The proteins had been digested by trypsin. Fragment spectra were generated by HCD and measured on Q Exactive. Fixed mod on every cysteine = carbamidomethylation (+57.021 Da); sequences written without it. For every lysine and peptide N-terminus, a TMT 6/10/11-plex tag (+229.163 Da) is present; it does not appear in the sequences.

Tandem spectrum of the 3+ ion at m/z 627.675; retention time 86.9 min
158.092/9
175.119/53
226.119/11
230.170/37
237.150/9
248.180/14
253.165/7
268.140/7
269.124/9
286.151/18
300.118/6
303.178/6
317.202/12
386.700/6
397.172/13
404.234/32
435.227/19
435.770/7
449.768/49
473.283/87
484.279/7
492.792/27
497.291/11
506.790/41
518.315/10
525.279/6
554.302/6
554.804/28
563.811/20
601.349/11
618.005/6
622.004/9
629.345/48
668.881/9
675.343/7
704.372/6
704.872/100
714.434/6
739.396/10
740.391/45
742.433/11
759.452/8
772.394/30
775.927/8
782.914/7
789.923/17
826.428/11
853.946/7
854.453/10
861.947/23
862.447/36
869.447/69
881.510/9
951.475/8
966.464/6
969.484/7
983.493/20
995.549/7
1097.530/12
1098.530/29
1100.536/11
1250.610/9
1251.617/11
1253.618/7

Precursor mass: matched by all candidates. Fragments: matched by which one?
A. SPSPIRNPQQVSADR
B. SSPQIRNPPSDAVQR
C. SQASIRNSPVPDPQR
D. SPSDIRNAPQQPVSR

Candidate B. b and y ion matches: 5 for A, 21 for B, 6 for C and 4 for D.

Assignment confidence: high
Interpreted peaks:
| m/z | ion |
|---|---|
| 158.092 | y1-NH3 |
| 175.119 | y1 |
| 226.119 | internal-PQ |
| 230.170 | cleaved tag |
| 286.151 | y2-NH3 |
| 300.118 | internal-PSD |
| 303.178 | y2 |
| 317.202 | b1 |
| 386.700 | y7++ |
| 397.172 | internal-PPSD |
| 404.234 | b2 |
| 435.227 | y8++ |
| 449.768 | b6++ |
| 473.283 | y4 |
| 506.790 | b7++ |
| 601.349 | a4 |
| 622.004 | parent-NH3+++ |
| 629.345 | b4 |
| 675.343 | y6 |
| 704.872 | b11++ |
| 714.434 | a5 |
| 739.396 | y13++ |
| 740.391 | b12++ |
| 742.433 | b5 |
| 772.394 | y7 |
| 782.914 | y14++ |
| 789.923 | b13++ |
| 853.946 | b14++ |
| 854.453 | b14++ isotope |
| 869.447 | y8 |
| 881.510 | b6-NH3 |
| 966.464 | y9-NH3 |
| 983.493 | y9 |
| 995.549 | b7-NH3 |